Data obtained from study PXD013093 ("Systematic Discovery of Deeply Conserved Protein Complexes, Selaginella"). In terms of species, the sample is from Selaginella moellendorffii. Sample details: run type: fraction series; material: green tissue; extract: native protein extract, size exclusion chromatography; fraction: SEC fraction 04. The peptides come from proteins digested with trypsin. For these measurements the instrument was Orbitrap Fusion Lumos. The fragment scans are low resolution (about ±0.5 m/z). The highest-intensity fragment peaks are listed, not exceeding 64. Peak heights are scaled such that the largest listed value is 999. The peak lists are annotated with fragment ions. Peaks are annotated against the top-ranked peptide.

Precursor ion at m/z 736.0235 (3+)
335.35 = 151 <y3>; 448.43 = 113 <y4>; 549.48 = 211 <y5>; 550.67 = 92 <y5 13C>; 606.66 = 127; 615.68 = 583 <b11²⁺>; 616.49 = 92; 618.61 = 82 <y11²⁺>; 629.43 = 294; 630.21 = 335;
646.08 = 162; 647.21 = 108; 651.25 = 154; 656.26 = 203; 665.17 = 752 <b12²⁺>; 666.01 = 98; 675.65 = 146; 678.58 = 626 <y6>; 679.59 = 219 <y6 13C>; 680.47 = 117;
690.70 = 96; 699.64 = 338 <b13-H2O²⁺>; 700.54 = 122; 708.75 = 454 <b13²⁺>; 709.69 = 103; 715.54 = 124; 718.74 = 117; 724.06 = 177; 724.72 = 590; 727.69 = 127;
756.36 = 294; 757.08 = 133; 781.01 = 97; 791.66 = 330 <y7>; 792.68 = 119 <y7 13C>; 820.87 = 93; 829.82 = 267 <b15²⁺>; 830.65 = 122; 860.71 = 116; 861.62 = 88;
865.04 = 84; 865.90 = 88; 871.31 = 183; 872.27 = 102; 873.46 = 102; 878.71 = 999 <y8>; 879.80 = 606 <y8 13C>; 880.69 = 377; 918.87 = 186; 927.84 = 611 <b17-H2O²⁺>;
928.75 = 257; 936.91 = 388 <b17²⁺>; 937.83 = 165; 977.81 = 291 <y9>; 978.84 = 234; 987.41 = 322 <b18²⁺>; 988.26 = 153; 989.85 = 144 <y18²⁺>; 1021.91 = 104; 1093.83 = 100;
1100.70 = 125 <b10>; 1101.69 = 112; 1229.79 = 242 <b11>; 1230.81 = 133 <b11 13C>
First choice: DIATHFNDGEEVSLETLTSK
Chance of being right: 99%
Mods: none; Molecular formula: C94H148N24O37; Explained intensity: 56%; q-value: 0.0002; Measured neutral mass: 2205.049 Da; Order not shown by the fragments: D1-I2, A3-G9, S19-K20